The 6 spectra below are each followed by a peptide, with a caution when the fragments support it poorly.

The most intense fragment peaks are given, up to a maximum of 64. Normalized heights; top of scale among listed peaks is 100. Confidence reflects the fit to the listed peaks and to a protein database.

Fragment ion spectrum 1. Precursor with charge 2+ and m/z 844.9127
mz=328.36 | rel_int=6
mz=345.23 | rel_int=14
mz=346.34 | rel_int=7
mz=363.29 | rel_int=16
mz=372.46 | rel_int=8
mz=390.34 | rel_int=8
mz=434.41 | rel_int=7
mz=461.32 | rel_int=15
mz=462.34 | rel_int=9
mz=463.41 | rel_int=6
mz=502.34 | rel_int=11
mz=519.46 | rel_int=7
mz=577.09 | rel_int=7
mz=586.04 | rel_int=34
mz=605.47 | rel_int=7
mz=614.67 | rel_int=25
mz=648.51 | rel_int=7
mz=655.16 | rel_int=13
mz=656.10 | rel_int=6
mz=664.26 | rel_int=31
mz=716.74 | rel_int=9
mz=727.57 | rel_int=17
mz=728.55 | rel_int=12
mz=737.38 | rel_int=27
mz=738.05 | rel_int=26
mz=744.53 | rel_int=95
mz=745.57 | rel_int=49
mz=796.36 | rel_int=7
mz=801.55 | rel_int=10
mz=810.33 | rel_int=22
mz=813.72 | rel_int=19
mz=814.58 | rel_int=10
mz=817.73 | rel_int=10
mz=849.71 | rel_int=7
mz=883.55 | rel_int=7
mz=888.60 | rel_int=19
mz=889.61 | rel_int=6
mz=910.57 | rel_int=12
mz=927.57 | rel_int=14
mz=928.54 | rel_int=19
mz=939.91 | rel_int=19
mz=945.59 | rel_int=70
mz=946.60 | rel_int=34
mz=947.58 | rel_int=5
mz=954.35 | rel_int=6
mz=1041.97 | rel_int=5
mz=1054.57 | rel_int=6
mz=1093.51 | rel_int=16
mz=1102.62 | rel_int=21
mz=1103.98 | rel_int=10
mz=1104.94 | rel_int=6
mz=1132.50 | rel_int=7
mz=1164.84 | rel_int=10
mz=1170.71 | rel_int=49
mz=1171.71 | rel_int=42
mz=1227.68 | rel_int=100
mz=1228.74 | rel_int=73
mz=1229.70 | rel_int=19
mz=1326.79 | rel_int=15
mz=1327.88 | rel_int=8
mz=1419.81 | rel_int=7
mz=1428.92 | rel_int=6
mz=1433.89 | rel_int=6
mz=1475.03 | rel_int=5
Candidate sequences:
  (+57.02)-GTFVGPQGGSPWAQSR (likely)
Explained peaks: 390.34 is y3, 461.32 is y4, 888.60 is y8, 945.59 is y9, 1170.71 is y11, 586.04 is y11^2, 1227.68 is y12, 614.67 is y12^2, 1326.79 is y13, 664.26 is y13^2, 363.29 is b3, 462.34 is b4, 519.46 is b5, 801.55 is b8, 577.09 is y11-18^2, 605.47 is y12-18^2, 655.16 is y13-18^2, 345.23 is b3-18, 502.34 is b5-17, 434.41 is a4, 727.57 is b7-17 or y6-17, 744.53 is y6 or b7, 927.57 is b10-18 or y9-18, 928.54 is b10-17 or y9-17, 889.61 is y8+i, 946.60 is y9+i, 1171.71 is y11+i, 1327.88 is y13+i

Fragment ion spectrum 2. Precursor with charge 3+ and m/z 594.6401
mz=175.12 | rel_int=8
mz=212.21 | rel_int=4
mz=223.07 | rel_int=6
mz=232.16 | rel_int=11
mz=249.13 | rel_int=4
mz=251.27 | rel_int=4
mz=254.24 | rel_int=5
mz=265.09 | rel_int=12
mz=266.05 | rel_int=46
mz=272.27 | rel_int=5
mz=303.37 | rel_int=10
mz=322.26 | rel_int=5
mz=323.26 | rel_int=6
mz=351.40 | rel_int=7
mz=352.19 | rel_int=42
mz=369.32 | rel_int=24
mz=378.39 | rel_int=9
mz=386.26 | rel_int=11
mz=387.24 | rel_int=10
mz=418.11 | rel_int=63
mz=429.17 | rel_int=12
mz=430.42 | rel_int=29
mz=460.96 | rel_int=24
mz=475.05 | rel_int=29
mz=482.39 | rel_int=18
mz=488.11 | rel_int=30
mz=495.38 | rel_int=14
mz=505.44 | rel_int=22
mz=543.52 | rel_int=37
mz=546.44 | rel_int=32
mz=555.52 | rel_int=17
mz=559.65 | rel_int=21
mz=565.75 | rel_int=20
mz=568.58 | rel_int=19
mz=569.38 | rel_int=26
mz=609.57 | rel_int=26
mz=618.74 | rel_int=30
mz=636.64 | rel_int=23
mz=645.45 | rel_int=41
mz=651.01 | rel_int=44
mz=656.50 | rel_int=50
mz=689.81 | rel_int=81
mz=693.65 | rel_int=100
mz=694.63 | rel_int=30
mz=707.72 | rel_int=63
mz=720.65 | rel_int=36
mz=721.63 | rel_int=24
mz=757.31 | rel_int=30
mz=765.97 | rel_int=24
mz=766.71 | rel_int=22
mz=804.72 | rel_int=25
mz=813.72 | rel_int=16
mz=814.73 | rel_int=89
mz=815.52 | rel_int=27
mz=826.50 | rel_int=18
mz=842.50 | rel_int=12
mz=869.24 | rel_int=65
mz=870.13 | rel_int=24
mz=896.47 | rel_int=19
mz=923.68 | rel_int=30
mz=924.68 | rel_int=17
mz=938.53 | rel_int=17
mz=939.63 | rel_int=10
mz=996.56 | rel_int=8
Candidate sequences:
  RNLFNQELLS(+79.97)PSKR (probable)
  RNLFNQELLSPS(+79.97)KR (unlikely)
Localization is not certain.
Formula: C74H125N24O25P | Mass error: -0.0 ppm | Protein: Treslin (TICRR, Q7Z2Z1) | Taxon: Homo sapiens
Explained peaks, taking the likeliest candidate: 175.12 is y1, 303.37 is y2, 505.44 is y8^2, 569.38 is y9^2, 418.11 is y10^3, 813.72 is y13^2, 266.05 is b4^2, 645.45 is b5, 323.26 is b5^2, 651.01 is y11-98^2, 707.72 is y12-98^2, 254.24 is b2-17, 804.72 is b13^2 or y13-18^2

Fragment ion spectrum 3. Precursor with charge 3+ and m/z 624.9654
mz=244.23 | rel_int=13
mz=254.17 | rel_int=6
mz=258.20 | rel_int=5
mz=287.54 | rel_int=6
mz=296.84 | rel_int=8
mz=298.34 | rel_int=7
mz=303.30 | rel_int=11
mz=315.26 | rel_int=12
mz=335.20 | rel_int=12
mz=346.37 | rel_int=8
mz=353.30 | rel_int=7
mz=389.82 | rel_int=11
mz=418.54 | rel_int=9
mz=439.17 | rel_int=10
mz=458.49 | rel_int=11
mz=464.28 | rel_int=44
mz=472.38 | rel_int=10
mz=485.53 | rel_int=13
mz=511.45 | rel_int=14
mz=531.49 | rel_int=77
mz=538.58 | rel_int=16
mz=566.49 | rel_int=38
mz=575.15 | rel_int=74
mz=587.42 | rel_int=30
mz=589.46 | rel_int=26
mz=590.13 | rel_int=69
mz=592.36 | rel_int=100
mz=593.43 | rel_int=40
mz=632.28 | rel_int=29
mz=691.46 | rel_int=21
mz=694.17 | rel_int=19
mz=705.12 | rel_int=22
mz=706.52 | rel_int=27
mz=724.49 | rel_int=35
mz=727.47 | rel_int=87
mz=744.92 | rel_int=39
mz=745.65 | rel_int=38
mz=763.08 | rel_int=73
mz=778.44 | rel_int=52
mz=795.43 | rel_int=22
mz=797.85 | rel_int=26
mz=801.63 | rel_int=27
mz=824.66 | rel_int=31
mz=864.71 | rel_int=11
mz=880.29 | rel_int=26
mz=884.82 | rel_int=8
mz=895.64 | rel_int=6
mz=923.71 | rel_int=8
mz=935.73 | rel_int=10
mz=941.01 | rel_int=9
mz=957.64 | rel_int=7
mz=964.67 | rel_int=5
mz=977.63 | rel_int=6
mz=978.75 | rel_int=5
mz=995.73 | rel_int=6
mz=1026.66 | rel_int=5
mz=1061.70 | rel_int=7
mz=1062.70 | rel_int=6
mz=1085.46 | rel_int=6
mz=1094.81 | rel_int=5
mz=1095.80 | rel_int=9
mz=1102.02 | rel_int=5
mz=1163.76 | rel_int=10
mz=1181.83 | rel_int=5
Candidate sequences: none found

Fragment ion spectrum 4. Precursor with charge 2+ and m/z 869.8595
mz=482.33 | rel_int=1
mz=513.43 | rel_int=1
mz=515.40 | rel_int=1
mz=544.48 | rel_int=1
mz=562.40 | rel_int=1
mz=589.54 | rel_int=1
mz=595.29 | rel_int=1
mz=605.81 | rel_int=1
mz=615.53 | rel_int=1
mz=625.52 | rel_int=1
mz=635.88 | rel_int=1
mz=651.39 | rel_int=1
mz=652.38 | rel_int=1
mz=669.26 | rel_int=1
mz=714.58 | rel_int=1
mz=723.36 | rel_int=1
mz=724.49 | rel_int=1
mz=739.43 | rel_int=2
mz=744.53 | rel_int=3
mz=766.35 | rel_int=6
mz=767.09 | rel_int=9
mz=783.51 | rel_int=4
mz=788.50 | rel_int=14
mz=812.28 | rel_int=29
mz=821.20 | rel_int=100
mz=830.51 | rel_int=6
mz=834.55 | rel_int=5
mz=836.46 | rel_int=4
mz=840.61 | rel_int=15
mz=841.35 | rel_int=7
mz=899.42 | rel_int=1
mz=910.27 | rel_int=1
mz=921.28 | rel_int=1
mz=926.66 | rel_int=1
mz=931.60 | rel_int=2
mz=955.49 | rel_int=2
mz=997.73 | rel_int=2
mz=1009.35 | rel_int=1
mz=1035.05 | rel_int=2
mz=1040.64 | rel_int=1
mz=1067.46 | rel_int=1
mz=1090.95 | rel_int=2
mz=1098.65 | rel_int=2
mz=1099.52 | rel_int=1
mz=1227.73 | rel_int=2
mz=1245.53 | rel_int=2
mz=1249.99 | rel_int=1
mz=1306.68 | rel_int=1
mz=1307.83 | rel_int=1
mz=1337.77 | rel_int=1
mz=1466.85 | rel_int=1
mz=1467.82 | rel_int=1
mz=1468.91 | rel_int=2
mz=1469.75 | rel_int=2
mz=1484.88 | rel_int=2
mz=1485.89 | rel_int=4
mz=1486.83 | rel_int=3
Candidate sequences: no peptide assigned

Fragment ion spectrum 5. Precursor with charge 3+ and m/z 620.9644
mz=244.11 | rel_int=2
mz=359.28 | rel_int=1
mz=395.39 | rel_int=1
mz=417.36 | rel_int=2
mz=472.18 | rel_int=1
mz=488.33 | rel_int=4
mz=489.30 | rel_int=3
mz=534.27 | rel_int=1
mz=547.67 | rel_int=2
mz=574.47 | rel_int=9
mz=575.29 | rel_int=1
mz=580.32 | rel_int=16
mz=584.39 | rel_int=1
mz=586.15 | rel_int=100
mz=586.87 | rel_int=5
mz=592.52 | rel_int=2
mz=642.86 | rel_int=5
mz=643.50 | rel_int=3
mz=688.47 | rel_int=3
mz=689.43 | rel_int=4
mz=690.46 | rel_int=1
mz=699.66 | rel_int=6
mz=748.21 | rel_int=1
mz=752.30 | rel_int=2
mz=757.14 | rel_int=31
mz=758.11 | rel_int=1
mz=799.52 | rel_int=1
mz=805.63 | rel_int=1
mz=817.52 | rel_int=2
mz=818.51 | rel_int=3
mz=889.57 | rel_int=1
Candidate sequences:
  LS(+79.97)WYKGTEKLEPSDK (unlikely)
  LSWY(+79.97)KGTEKLEPSDK (unlikely)
  LSWYKGT(+79.97)EKLEPSDK (unlikely)
Localization is not certain.
Explained peaks, taking the likeliest candidate: 688.47 is y6, 757.14 is b12^2, 818.51 is b7-98

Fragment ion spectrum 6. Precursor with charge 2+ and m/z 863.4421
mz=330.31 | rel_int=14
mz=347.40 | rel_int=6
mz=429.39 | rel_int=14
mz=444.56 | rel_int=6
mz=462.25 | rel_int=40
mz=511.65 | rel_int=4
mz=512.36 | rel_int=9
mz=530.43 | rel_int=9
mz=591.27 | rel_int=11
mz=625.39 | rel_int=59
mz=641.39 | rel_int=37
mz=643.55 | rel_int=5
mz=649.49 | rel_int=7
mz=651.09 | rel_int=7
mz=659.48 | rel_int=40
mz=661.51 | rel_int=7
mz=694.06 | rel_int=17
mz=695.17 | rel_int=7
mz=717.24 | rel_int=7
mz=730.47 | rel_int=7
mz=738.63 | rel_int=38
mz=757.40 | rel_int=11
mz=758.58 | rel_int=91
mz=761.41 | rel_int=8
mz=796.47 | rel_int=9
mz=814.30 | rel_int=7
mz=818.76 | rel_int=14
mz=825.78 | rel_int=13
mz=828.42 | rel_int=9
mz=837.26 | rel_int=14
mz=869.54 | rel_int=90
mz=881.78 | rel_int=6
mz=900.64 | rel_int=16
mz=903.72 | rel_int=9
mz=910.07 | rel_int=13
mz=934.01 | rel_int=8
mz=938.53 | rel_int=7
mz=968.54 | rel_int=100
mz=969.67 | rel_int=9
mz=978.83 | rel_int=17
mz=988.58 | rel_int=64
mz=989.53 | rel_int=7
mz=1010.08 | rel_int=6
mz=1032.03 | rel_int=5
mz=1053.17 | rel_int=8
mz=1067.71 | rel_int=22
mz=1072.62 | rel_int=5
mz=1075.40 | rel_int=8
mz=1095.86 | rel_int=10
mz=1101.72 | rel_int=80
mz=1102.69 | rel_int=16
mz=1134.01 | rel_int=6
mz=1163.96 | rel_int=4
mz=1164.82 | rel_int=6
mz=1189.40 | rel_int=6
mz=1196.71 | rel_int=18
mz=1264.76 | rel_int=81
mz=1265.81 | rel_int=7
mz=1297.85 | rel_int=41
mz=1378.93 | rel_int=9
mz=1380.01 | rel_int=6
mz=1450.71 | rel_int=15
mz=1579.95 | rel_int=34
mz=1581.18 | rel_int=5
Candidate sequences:
  (+26.02)-FGVVTEVVMIYDAEK (probable)
Mass error: +0.1 ppm | Protein: DAZ-associated protein 1 (DAZAP1, Q96EP5) | Taxon: Homo sapiens
Explained peaks: 347.40 is y3, 462.25 is y4, 625.39 is y5, 738.63 is y6, 869.54 is y7, 968.54 is y8, 1067.71 is y9, 1196.71 is y10, 1297.85 is y11, 649.49 is y11^2, 330.31 is b3, 429.39 is b4, 530.43 is b5, 659.48 is b6, 758.58 is b7, 988.58 is b9, 1101.72 is b10, 1264.76 is b11, 1450.71 is b13, 1579.95 is b14, 512.36 is b5-18, 641.39 is b6-18, 730.47 is a7, 969.67 is y8+i, 989.53 is b9+i, 1102.69 is b10+i, 1265.81 is b11+i

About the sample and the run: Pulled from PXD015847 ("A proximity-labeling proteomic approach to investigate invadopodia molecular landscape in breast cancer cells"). The sample was taken from Homo sapiens. BioID proximity biotinylation was used to map the in-cell neighbours of the invadopodia protein Tks5 in MDA-MB-231 breast cancer cells seeded on gelatin. Biotinylated proteins captured from cells expressing full-length Tks5-BirA*, PX-domain-deleted Tks5-BirA* (short form, not localized to invadopodia) or BirA* alone were compared by label-free quantification, with biological duplicates each injected three times. Proteolysis was carried out with trypsin. The mass spectrometer used for acquisition was LTQ Orbitrap Velos. Expect fragment mass errors of up to 0.5 m/z.